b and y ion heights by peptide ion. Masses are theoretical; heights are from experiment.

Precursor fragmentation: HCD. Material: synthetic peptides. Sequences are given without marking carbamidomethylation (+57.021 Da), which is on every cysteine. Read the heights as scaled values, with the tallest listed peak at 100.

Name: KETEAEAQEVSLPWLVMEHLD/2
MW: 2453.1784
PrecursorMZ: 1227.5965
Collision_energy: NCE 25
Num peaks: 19
384.188 15 y3
488.235 9 b4
559.272 8 b5
644.271 31 y5
688.315 17 b6
743.339 10 y6
759.352 12 b7
856.423 15 y7
856.430 15 b15(2+)
887.411 9 b8
1016.453 23 b9
1104.536 35 b19(2+)
1115.521 42 b10
1139.555 100 y9
1161.078 81 b20(2+)
1202.554 16 b11
1252.639 13 y10
1315.638 44 b12
1339.672 20 y11

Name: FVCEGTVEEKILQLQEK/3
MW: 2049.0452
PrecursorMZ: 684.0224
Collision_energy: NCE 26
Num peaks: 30
147.113 1 y1
247.144 16 b2
276.155 2 y2
404.214 1 y3
407.175 5 b3
500.314 1 y8(2+)
517.298 2 y4
536.217 2 b4
564.835 2 y9(2+)
629.356 2 y10(2+)
645.357 3 y5
646.813 1 b11(2+)
678.890 2 y11(2+)
694.286 1 b6
703.355 1 b12(2+)
729.414 2 y12(2+)
757.925 18 y13(2+)
758.441 16 y6
822.446 18 y14(2+)
871.525 4 y7
902.461 100 y15(2+)
922.398 1 b8
951.996 8 y16(2+)
952.477 7 b16(2+)
999.620 2 y8
1051.440 1 b9
1128.662 2 y9
1257.705 2 y10
1356.773 1 y11
1514.842 1 y13

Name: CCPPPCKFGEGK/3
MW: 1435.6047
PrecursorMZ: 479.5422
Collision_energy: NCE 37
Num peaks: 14
147.113 100 y1
204.134 50 y2
321.069 19 b2
390.198 22 y4
413.200 14 y7(2+)
418.121 24 b3
461.726 44 y8(2+)
510.253 94 y9(2+)
537.267 42 y5
558.779 14 y10(2+)
665.362 18 y6
825.392 24 y7
922.445 52 y8
1019.498 18 y9

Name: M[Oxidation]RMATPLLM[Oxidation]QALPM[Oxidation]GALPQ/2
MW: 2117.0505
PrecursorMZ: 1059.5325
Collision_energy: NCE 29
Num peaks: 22
147.076 16 y1
244.129 100 y2
357.213 9 y3
603.296 2 b10(2+)
607.269 14 b5
638.814 8 b11(2+)
695.356 2 b12(2+)
729.360 25 y7
817.400 5 b14(2+)
817.406 5 b7
842.444 3 y8
845.911 2 b15(2+)
881.430 12 b16(2+)
930.490 8 b8
937.972 6 b17(2+)
986.498 4 b18(2+)
1077.525 3 b9
1205.584 3 b10
1276.621 4 b11
1389.705 49 b12
1633.793 4 b14
1874.936 16 b17